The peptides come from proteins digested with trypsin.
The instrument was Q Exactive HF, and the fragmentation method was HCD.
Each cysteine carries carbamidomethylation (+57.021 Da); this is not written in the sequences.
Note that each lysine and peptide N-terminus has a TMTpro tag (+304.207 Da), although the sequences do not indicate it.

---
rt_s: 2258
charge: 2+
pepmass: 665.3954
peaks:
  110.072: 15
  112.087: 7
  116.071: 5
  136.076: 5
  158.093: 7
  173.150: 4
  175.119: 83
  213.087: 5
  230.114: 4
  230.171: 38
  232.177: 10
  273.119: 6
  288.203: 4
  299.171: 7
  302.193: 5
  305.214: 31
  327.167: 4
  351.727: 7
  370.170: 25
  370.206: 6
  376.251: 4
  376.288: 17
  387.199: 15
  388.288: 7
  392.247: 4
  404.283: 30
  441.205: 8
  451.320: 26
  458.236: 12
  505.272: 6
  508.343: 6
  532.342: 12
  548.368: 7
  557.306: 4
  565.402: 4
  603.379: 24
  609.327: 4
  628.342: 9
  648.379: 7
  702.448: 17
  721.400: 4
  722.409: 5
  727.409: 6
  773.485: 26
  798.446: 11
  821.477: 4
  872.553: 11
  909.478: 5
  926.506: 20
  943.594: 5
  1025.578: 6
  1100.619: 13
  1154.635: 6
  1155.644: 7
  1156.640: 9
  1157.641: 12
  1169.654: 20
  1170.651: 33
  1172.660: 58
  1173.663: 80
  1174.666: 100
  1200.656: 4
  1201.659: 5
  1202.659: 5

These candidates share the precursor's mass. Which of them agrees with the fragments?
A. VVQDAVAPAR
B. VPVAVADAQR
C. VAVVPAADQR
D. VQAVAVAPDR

VQAVAVAPDR, option D. Matches among the b and y ions: 3 for A, 3 for B, 3 for C and 15 for D.

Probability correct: 0.99
What each peak is: 175.12 (y1); 387.20 (y3); 458.24 (y4); 557.31 (y5); 628.34 (y6); 727.41 (y7); 798.45 (y8); 926.51 (y9); 404.28 (b1); 532.34 (b2); 603.38 (b3); 702.45 (b4); 773.49 (b5); 872.55 (b6); 943.59 (b7); 158.09 (y1-NH3); 273.12 (y2-NH3); 370.17 (y3-NH3); 441.21 (y4-NH3); 909.48 (y9-NH3); 376.29 (a1); 299.17 (int(QAV)); 370.21 (int(QAVA)); 112.09 (imm R-NH3); 305.21 (intact tag)